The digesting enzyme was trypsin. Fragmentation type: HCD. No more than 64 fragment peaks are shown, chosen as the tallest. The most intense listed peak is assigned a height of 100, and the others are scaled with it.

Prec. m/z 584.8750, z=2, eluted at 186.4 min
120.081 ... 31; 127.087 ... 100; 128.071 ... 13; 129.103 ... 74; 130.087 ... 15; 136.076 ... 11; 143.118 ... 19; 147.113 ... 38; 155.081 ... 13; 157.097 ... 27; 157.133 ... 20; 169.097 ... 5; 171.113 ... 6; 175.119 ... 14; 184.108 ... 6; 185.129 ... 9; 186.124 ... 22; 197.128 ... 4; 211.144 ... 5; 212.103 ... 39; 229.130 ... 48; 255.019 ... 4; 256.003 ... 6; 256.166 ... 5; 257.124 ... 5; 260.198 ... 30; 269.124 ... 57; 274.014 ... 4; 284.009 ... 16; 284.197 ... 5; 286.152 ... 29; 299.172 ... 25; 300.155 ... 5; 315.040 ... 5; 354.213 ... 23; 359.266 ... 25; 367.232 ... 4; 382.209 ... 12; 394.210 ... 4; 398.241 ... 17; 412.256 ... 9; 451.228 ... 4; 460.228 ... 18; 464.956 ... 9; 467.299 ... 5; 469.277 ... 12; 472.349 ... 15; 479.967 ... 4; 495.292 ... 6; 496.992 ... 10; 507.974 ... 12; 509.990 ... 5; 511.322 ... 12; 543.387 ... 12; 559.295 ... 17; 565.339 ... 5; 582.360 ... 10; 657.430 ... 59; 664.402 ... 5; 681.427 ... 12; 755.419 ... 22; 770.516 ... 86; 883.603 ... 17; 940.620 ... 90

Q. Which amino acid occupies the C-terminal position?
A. Lysine, written K.

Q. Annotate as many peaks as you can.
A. 147.113 (y1 +K); 260.198 (y2 +I); 359.266 (y3 +V); 472.349 (y4 +I); 543.387 (y5 +A); 657.430 (y6 +N); 770.516 (y7 +L); 883.603 (y8 +L); 940.620 (y9 +G); 229.130 (b2 +(carb)-GK); 286.152 (b3 +G); 129.103 (y1-H2O); 130.087 (y1-NH3); 212.103 (b2-NH3); 269.124 (b3-NH3); 382.209 (b4-NH3); 495.292 (b5-NH3); 143.118 (int GL-CO); 157.133 (int AI-CO); 171.113 (int GL); 185.129 (int AI); 186.124 (int KG); 284.197 (int GLL); 299.172 (int LNA); 398.241 (int GLLN); 412.256 (int LLNA)

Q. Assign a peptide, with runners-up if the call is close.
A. (carb)-GKGLLNAIVIK
Match probability: 98%

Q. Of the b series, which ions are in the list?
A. b2 and b3.

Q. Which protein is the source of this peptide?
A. Ornithine aminotransferase, mitochondrial (OAT, P04181), residues 373 to 383.